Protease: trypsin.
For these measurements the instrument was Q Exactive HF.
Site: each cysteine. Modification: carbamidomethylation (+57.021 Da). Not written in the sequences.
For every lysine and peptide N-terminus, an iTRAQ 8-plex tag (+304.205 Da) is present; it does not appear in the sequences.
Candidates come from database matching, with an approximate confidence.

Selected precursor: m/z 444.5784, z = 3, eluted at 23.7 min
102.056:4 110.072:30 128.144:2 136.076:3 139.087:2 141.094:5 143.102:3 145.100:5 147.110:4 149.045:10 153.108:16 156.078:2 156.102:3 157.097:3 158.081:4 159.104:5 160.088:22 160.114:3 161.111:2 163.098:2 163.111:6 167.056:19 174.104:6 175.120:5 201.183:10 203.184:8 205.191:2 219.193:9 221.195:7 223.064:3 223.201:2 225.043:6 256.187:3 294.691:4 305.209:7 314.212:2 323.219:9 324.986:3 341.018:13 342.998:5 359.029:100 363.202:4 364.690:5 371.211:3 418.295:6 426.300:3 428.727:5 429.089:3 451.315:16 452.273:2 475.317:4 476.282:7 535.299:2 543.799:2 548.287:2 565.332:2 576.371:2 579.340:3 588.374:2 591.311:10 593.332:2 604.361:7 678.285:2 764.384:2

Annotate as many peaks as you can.
102.056  Imm-E
110.072  Imm-H
175.120  y1
363.202  y3
364.690  y6^2
371.211  b4^2
418.295  b1
428.727  b5^2
475.317  b2
476.282  y4
576.371  a3
591.311  y5
604.361  b3

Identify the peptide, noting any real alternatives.
* LGEHDLTSR	99%

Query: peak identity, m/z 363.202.
m/z: 363.202 | Ion: y3 | Description: the last 3 residues (TSR), charge 1+

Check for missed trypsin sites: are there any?
None.